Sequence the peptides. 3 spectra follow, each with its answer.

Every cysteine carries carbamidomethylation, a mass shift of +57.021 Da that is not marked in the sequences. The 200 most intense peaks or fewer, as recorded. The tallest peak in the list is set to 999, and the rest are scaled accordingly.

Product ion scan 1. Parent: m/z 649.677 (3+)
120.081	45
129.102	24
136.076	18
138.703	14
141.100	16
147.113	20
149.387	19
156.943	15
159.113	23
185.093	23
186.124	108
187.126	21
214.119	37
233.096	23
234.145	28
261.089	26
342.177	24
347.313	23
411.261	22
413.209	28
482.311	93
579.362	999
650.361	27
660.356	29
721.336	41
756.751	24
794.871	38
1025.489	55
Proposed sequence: NVQAPLLSVDTDDPPPLR
Match confidence: fairly high
PTMs: none
What each peak is:
a2	186.124
a2 iso1	187.126
b2	214.119
b3	342.177
int. PLLS	411.261
y4	482.311
y5	579.362
y9	1025.489

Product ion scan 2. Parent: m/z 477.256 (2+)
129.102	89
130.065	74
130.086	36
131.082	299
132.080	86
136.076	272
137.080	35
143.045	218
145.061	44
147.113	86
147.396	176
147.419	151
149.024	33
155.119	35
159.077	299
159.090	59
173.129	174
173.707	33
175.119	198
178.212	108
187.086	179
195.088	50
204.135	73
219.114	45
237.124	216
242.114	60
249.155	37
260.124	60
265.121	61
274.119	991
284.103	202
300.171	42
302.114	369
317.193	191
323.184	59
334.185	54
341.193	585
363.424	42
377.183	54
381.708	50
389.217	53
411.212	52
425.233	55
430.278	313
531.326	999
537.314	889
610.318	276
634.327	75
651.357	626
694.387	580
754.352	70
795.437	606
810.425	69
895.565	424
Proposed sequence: SATYTLAAR
Match confidence: high
PTMs: none
What each peak is:
a2	131.082
immonium Y	136.076
immonium Y iso1	137.080
b2	159.077
y1	175.119
b3-H2O	242.114
b3	260.124
y3-NH3	300.171
y3	317.193
y7-H2O++	389.217
y4	430.278
y5	531.326
y6	694.387
y7	795.437

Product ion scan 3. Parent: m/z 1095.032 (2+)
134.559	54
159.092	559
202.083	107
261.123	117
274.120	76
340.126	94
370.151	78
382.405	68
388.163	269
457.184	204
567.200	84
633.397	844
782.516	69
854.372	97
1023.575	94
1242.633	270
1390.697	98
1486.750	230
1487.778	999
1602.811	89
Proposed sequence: NSWSIDPFGYSSSQPYLLK
Match confidence: fairly high
PTMs: none
What each peak is:
immonium W	159.092
b2	202.083
int. PY	261.123
int. SW	274.120
b3-H2O	370.151
b3	388.163
b4-H2O	457.184
y5	633.397
y11	1242.633
y13	1486.750

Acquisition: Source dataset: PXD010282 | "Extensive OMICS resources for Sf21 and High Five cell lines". Organisms in this study: Spodoptera frugiperda and Trichoplusia ni. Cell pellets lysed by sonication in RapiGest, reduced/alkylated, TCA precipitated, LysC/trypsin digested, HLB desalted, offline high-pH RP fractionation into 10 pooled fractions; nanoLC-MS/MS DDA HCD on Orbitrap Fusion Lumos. The digest was prepared with trypsin. The software merged each recognised isotope cluster into one peak at charge 1.